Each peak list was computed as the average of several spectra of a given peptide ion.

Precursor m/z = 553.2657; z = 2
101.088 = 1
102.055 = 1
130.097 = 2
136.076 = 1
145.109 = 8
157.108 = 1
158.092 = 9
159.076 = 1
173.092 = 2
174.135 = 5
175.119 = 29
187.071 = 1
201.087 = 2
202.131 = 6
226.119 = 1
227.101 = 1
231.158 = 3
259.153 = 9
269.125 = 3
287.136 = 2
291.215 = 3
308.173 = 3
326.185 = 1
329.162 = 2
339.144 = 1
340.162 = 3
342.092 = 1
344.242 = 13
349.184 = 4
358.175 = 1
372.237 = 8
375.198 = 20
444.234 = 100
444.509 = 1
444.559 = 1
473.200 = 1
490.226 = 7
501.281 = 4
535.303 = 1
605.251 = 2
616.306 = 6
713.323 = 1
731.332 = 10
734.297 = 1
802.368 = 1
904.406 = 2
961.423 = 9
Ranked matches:
1. (+144.10)-GGIEDDAER	confident, 99%
Mods: an iTRAQ 4-plex tag on the N-terminus
Elemental formula: C41[13C]3H72N13[15N]O19
Calculated monoisotopic mass: 1104.5169 Da
Intensity explained: 52%
Stretches of unproven order: none
Identified fragments: y1 = 175.119 | y3 = 375.198 | a3 = 344.242 | b6 = 731.332 | y1-NH3 = 158.092 | b2 = 259.153 | b3 = 372.237 | tag ion = 145.109 | y4 = 490.226 | b5 = 616.306 | b1 = 202.131 | a1 = 174.135 | b4 = 501.281 | a2 = 231.158 | int AE-CO = 173.092 | y5 = 605.251 | int AE = 201.087 | y2-NH3 = 287.136 | y8 = 904.406 | y1-H2O = 157.108 | y3-NH3 = 358.175 | b7 = 802.368 | y6 = 734.297 | immonium E = 102.055 | b6-H2O = 713.323 | int DA-CO = 159.076 | int DA = 187.071 | y4-NH3 = 473.200

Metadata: Sample organism: Arabidopsis thaliana. Fragmented by HCD.